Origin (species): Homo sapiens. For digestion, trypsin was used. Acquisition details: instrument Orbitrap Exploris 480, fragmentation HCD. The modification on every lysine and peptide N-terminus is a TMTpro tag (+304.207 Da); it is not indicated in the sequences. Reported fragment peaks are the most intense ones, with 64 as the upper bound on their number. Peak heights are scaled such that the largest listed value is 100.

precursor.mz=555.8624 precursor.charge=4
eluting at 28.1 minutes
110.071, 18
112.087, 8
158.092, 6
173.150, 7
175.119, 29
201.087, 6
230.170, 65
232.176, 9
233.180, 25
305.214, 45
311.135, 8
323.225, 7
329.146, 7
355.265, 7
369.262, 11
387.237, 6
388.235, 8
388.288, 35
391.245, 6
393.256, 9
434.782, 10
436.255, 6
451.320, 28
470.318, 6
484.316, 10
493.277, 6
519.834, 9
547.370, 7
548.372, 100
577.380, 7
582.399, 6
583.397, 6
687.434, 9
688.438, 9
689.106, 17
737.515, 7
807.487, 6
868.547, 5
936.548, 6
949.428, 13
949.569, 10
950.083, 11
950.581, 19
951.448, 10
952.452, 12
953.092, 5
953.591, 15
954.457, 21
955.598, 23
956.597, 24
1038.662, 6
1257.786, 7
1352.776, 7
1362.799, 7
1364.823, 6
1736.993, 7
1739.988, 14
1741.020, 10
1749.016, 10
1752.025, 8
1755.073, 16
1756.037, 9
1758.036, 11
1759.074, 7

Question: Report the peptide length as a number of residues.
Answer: Residue count: 9.

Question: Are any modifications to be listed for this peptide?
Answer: No, there is none to report.

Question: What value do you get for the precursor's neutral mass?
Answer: The m/z less the proton mass (1.00728), all multiplied by 4, is 2219.420 Da.

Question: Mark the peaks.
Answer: 451.320 y1, 548.372 y2, 737.515 b1, 369.262 b1++, 434.782 b2++, 484.316 b3++, 1038.662 b4, 519.834 b4++, 305.214 whole tag

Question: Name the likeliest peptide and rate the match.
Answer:
1. KMVATTKPK (0.99)

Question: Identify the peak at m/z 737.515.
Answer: mz=737.515; ion=b1; description=the first residue (K), charge 1+

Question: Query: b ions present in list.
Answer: b1, b2, b3 and b4.

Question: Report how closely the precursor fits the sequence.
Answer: theoretical_mz=555.8618; error=+1.0 ppm.